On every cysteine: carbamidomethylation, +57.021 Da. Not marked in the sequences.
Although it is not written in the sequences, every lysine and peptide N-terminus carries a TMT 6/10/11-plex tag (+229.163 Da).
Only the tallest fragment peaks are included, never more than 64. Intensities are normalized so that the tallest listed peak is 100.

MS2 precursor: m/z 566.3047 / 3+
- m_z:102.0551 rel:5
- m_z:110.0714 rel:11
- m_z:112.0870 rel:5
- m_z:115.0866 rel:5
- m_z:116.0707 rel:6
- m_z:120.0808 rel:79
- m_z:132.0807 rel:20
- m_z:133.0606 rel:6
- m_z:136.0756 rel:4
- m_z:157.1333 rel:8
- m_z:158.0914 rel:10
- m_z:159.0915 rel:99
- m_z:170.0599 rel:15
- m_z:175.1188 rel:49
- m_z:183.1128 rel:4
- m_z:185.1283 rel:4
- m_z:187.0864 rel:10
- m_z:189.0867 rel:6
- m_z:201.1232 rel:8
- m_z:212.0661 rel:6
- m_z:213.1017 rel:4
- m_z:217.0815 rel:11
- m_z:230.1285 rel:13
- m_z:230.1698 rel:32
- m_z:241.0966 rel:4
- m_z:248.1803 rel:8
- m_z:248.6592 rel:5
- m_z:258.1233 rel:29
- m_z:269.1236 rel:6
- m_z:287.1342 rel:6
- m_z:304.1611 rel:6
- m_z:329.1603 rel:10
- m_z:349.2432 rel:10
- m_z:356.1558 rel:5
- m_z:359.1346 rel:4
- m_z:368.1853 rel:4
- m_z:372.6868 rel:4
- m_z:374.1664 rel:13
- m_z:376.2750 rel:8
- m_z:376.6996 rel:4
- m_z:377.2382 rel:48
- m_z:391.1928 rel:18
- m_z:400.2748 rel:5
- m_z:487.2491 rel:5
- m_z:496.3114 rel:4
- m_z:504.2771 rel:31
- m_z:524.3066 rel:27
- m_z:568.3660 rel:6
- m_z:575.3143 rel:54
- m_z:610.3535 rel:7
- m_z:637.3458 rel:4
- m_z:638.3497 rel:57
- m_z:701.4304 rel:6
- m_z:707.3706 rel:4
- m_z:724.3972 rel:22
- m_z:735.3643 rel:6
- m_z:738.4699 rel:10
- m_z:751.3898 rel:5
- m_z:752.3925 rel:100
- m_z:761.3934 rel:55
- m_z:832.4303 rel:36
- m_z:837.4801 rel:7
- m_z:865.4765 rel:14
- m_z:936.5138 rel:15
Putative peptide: FFNNLAWALSER
Estimated confidence: high
Modifications: only the fixed ones; Molecular formula: C77[13C]4H118N19[15N]O20; Theoretical neutral mass: 1695.8936 Da; Mass error: -0.8 ppm; Bond coverage: 11 of 11; Neutral mass: 1695.892 Da; Order not shown by the fragments: none
Interpreted peaks: y1 +R (175.1188); y2 +E (304.1611); y3 +S (391.1928); y4 +L (504.2771); y5 +A (575.3143); y6 +W (761.3934); y7 +A (832.4303); b1 +F (377.2382); b2 +F (524.3066); b3 +N (638.3497); b4 +N (752.3925); b5 +L (865.4765); b6 +A (936.5138); y1-NH3 (158.0914); y2-NH3 (287.1342); y3-NH3 (374.1664); y4-NH3 (487.2491); y6-NH3²⁺ (372.6868); b4-NH3 (735.3643); a1 (349.2432); a2 (496.3114); a3 (610.3535); a4 (724.3972); a5 (837.4801); LA-CO internal (157.1333); LS-H2O internal (183.1128); LA internal (185.1283); SE-CO internal (189.0867); LS internal (201.1232); SE internal (217.0815); AW-CO internal (230.1285); AW internal (258.1233); AWA internal (329.1603); imm(E) (102.0551); imm(R-NH3) (112.0870); imm(F) (120.0808); imm(W) (159.0915); whole tag (230.1698)

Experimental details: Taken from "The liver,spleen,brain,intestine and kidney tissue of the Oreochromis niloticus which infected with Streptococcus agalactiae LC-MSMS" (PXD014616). Species sampled: Oreochromis niloticus niloticus. Recorded for this sample: fraction: 10. Proteins were proteolysed with trypsin. The spectra come from Q Exactive, and fragmentation was by HCD.